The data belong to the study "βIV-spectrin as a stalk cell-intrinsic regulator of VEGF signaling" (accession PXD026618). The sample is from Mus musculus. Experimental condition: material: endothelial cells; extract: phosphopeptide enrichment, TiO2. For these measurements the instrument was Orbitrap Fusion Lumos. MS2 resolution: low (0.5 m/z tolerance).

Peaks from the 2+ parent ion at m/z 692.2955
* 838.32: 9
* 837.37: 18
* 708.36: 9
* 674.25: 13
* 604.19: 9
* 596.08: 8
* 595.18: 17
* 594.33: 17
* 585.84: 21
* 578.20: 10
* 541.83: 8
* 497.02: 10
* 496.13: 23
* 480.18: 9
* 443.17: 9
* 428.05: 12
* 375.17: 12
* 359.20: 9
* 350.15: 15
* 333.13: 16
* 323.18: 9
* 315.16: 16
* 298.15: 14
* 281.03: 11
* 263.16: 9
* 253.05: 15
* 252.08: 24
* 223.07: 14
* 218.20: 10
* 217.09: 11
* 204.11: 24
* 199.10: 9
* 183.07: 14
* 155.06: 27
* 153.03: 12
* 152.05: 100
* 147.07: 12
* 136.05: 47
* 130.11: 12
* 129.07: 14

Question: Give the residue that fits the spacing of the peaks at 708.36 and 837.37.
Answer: That is a gap of 129.01, so it matches glutamate (E) (residue mass 129.04).

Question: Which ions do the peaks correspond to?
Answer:
  147.07 y1
  204.11 y2
  333.13 y3
  496.13 y4
  298.15 y5++
  708.36 y6
  837.37 y7
  281.03 b2
  129.07 y1-H2O
  315.16 y3-H2O
  183.07 b2-H3PO4
  350.15 b3-H3PO4
  578.20 b5-H3PO4 or y5-NH3
  136.05 immonium Y
  497.02 y4 13C
  838.32 y7 13C

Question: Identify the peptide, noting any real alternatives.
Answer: S(+79.97)LS(+79.97)VEIVYEGK, 99%